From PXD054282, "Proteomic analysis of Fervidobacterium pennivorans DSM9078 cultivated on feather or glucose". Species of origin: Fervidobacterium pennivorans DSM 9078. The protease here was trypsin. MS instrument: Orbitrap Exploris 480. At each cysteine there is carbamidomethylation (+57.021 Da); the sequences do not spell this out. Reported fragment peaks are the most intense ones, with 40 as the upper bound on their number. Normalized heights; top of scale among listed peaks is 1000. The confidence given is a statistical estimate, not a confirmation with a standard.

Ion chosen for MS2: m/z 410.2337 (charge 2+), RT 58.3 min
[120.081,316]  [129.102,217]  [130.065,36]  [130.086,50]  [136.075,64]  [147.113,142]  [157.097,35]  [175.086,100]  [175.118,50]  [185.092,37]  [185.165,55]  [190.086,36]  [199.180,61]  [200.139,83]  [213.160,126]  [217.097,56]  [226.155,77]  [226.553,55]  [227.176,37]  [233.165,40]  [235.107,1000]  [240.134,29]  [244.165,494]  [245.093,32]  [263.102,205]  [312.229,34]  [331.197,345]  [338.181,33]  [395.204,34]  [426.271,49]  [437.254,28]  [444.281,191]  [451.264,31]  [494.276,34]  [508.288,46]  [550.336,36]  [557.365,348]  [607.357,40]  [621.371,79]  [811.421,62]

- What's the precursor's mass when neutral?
  Evaluating 2 × (m/z − 1.00728) gives 818.453 Da.

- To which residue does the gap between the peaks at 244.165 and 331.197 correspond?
  Spacing 87.032 -> serine (S), residue mass 87.032.

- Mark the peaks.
  147.113 -> y1, 244.165 -> y2, 331.197 -> y3, 444.281 -> y4, 557.365 -> y5, 263.102 -> b2, 129.102 -> y1-18, 130.086 -> y1-17, 226.155 -> y2-18, 426.271 -> y4-18, 245.093 -> b2-18, 235.107 -> a2, 157.097 -> int(SP-28), 185.092 -> int(SP), 199.180 -> int(LI-28), 227.176 -> int(LI), 120.081 -> imm. F

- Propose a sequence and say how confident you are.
  DFLISPK
Est. probability: 99%
Other possibilities: none

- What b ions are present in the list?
  b2.

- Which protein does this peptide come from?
  DNA-directed RNA polymerase subunit beta' (rpoC, H9UF08), residues 920 to 926.

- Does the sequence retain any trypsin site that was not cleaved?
  The peptide contains none.

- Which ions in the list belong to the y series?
  y1, y2, y3, y4 and y5.